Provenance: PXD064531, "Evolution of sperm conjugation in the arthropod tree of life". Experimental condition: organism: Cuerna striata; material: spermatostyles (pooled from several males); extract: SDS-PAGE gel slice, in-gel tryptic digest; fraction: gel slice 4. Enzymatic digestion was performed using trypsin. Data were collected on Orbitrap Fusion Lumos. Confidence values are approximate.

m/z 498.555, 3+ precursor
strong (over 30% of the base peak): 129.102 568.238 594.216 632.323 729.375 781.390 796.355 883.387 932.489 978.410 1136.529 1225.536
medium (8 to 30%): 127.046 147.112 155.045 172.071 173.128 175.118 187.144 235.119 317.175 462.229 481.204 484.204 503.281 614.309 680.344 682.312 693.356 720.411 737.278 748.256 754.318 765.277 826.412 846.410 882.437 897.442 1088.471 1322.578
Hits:
- GNPHDEDPEEQVK | almost certain, 99%
Modified residues: none
Elemental formula: C61H92N18O26
Monoisotopic mass: 1492.6430 Da
Matched intensity: 41%
Bonds covered: 7 of 12
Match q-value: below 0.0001
Ions assigned: 129.102 y1-H2O, 147.112 y1, 155.045 b2-NH3, 172.071 b2, 484.204 internal PEEQ, 503.281 y4, 594.216 internal PHDED, 614.309 y5-H2O, 632.323 y5, 729.375 y6, 737.278 a7, 748.256 b7-NH3, 765.277 b7, 1088.471 y9, 1225.536 y10, 1322.578 y11